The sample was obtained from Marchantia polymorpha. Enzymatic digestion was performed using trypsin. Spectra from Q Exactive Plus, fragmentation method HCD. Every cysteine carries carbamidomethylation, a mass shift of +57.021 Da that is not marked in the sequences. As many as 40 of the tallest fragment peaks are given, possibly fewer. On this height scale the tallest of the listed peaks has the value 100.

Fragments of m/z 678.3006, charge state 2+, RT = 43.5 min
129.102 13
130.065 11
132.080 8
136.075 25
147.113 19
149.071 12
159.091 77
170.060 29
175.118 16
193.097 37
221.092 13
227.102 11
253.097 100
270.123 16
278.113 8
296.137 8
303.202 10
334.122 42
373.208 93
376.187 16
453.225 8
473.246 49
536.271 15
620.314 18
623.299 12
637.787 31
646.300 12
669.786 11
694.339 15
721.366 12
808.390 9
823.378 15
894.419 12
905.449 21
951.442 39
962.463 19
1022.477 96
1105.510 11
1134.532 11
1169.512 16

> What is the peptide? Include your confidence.
WM[Oxidation]AGAEASYPEK
Probability: 0.99

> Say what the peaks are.
129.10 y(1)-H2O+, 136.08 imm Y, 147.11 y(1)+, 159.09 imm W, 227.10 PE internal, 270.12 b(2)-CH4SO+, 334.12 b(2)+, 373.21 y(3)+, 536.27 y(4)+, 623.30 y(5)+, 646.30 p-CH4SO++, 669.79 p-NH3++, 694.34 y(6)+, 823.38 y(7)+, 894.42 y(8)+, 951.44 y(9)+, 1022.48 y(10)+, 1105.51 y(11)-CH4SO+, 1169.51 y(11)+